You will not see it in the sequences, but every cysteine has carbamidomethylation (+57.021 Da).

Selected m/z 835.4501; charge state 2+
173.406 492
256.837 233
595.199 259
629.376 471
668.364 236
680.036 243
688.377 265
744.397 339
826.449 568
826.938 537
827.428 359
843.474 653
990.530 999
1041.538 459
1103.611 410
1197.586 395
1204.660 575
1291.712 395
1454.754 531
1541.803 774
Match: KSYSTLFVDNILNR
Estimated probability: 99%
Not ruled out: none in contention
Molecular formula: C75H120N20O23 | Calculated mass: 1668.8835 Da | Precursor mass error: +1.3 ppm | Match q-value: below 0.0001 | Protein: Foldase protein PrsA (prsA, A0A0D8FUV8) | Residues: 69-82 | Order not shown by the fragments: N10-R14
Annotated peaks: 629.38 = y5; 744.40 = y6; 826.45 = prec-18^2+; 826.94 = prec-17^2+; 827.43 = b7; 843.47 = y7; 990.53 = y8; 1041.54 = b9; 1103.61 = y9; 1204.66 = y10; 1291.71 = y11; 1454.75 = y12; 1541.80 = y13

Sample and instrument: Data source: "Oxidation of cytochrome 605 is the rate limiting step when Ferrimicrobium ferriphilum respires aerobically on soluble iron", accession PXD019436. Sample origin: Ferrimicrobium acidiphilum DSM 19497. The peptides result from digestion with trypsin. The spectra come from Orbitrap Fusion, and fragmentation was by HCD.